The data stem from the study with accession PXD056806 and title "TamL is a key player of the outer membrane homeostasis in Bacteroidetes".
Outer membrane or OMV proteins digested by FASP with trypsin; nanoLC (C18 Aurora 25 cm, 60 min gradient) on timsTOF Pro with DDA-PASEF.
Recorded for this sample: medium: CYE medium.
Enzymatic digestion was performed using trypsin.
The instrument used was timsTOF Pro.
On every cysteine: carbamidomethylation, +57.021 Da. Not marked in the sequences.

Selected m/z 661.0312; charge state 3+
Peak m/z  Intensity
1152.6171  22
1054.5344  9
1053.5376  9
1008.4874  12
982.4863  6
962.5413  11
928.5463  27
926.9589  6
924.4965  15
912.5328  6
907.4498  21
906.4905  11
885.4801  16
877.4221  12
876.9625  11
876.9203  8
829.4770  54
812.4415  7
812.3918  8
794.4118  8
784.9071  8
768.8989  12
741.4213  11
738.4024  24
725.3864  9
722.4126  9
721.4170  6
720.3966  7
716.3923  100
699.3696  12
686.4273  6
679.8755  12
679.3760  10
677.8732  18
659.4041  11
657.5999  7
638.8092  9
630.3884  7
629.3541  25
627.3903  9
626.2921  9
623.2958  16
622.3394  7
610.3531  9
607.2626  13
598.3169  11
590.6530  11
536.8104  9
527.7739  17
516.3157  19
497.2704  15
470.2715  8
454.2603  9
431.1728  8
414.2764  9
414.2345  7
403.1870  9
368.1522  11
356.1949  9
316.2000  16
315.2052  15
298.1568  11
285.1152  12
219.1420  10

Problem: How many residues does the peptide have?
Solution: Residue count: 18.

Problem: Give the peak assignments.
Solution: {"y3": 315.21, "VLSN internal": 414.23, "y4": 414.28, "b5": 497.27, "b6": 610.35, "y11 2+": 622.34, "y6": 629.35, "y7-NH3": 699.37, "y7": 716.39, "b7-H2O": 720.40, "b7": 738.40, "y8-NH3": 812.44, "y8": 829.48, "b8-H2O": 906.49, "b8-NH3": 907.45, "b8": 924.50, "y9": 928.55, "b9": 1053.54, "b9 M+1": 1054.53, "b10": 1152.62}

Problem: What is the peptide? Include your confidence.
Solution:
1. SPAQILQWQ(+0.98)VLSNTVPAK (probable, 95%)

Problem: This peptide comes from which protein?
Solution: Kappa-casein (CSN3, P02668, Bos taurus), residues 90 to 107.